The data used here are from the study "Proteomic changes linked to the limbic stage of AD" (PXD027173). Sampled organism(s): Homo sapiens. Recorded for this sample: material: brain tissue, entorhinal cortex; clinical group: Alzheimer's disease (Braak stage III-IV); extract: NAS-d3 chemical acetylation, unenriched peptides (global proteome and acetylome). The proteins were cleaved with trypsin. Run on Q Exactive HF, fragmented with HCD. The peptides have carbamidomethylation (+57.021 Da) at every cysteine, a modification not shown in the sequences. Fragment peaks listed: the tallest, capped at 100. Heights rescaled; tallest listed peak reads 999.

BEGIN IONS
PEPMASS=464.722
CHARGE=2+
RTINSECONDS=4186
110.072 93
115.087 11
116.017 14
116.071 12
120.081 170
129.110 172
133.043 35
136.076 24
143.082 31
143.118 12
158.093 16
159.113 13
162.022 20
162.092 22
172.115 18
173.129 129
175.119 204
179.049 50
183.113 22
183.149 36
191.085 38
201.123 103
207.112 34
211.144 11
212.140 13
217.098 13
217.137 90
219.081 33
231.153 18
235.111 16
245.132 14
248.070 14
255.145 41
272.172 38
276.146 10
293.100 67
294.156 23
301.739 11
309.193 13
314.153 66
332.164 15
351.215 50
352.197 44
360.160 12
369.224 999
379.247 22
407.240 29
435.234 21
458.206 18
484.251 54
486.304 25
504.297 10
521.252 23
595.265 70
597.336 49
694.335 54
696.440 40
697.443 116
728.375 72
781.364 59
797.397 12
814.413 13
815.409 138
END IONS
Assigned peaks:
175.119	y1
272.172	y2
435.234	y3
595.265	y4
694.335	y5
781.364	y6
235.111	b2
158.093	y1-NH3
255.145	y2-NH3
217.098	b2-H2O
207.112	a2
120.081	immonium F
133.043	immonium C(cam)
136.076	immonium Y
Rank 1: FSVCYPR [confident, 99%]
Calculated mass: 927.4273 Da; Intensity explained: 21%